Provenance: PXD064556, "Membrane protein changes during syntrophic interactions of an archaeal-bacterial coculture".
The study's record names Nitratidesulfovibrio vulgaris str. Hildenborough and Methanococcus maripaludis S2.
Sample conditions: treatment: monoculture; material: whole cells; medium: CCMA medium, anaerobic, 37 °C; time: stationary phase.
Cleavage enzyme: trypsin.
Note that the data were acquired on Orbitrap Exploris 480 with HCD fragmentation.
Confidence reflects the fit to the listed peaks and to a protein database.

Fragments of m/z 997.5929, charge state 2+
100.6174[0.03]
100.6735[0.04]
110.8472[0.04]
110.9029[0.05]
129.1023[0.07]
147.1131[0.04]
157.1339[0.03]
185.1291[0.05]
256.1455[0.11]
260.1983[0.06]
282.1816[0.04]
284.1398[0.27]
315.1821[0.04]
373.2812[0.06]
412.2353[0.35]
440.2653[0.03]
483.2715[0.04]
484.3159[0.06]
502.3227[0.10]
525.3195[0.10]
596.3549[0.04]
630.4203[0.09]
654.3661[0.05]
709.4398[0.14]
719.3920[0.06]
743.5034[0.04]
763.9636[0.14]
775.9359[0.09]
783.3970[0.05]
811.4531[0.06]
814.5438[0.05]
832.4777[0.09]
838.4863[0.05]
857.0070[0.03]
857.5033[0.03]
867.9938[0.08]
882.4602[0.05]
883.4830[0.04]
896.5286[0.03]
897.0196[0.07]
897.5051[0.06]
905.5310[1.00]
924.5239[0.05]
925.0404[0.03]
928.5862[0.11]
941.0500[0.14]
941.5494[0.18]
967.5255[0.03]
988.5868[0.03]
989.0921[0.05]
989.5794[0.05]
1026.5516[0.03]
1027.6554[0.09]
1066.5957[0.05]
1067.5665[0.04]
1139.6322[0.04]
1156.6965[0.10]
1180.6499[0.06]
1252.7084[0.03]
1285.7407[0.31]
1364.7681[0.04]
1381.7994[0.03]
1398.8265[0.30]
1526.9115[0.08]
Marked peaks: y1+ +K 147.1131 | y2+ +L 260.1983 | y3+ +L 373.2812 | y4+ +E 502.3227 | y5+ +K 630.4203 | y6+ +L 743.5034 | y7+ +A 814.5438 | y8+ +N 928.5862 | y9+ +V 1027.6554 | y10+ +E 1156.6965 | y11+ +E 1285.7407 | y12+ +I 1398.8265 | y13+ +K 1526.9115 | y13++ 763.9636 | y14++ +W 857.0070 | y15++ +P 905.5310 | y16++ +A 941.0500 | b2+ +IA 185.1291 | b3+ +P 282.1816 | b5+ +WK 596.3549 | b6+ +I 709.4398 | b7+ +E 838.4863 | b8+ +E 967.5255 | b9+ +V 1066.5957 | b10+ +N 1180.6499 | b12+ +AL 1364.7681 | b14++ +KE 811.4531 | b15++ +L 867.9938 | y1-H2O+ 129.1023 | y4-H2O+ 484.3159 | y12-NH3+ 1381.7994 | y15-H2O++ 896.5286 | y15-NH3++ 897.0196 | a2+ 157.1339 | precursor-H2O++ 988.5868 | int. PW-CO 256.1455 | int. PW 284.1398 | int. WK 315.1821 | int. PWK 412.2353 | int. APWK 483.2715 | int. PWKI 525.3195 | int. PWKIE 654.3661 | y14++ isotope 857.5033 | y16++ isotope 941.5494 | precursor-H2O++ isotope 989.0921
Peptide call: IAPWKIEEVNALKELLK 99%
Formula: C94H156N22O25
Mass error: +5.0 ppm
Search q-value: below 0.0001
From protein: Large ribosomal subunit protein uL10 (rpl10, Q6M0L1)
Observed mass: 1993.171 Da
Residues the ladder does not order: none